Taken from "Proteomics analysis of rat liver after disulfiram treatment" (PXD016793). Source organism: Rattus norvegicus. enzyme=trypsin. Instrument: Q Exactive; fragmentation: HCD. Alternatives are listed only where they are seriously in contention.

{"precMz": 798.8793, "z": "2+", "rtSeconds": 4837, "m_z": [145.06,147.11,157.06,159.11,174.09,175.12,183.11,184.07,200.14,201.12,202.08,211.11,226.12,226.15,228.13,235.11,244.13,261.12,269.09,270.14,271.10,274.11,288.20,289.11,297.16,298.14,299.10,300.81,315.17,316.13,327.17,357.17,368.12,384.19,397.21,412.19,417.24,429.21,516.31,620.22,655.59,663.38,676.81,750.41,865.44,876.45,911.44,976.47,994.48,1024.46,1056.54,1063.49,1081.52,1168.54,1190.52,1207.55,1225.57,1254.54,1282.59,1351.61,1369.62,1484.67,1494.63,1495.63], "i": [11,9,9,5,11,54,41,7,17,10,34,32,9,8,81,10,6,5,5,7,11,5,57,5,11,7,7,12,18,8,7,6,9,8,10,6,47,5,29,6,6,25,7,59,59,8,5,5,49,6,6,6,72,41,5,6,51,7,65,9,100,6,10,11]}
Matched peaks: y1 +R at 175.12, y2 +I at 288.20, y3 +E at 417.24, y4 +V at 516.31, y5 +F at 663.38, y6 +S at 750.41, y7 +D at 865.44, y8 +E at 994.48, y9 +S at 1081.52, y10 +S at 1168.54, y11 +G at 1225.57, y12 +G at 1282.59, y13 +S at 1369.62, b2 +LN at 228.13, b3 +S at 315.17, b5 +GG at 429.21, y8-H2O at 976.47, y9-H2O at 1063.49, y11-H2O at 1207.55, y13-H2O at 1351.61, b2-NH3 at 211.11, b3-H2O at 297.16, b3-NH3 at 298.14, b5-NH3 at 412.19, a2 at 200.14, int. SG at 145.06, int. NS-CO at 174.09, int. NS-H2O at 184.07, int. NS at 202.08, int. SF at 235.11, int. SGGS at 289.11, int. NSGG at 316.13
Proposed peptides:
- LNSGGSSEDSFVEIR	firm
Chemical formula: C66H105N19O27 | Calculated mass: 1595.7427 Da | Mass error: +0.8 ppm | Explained intensity: 79% | Bonds covered: 13 of 14 | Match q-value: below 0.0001 | Neutral mass: 1595.744 Da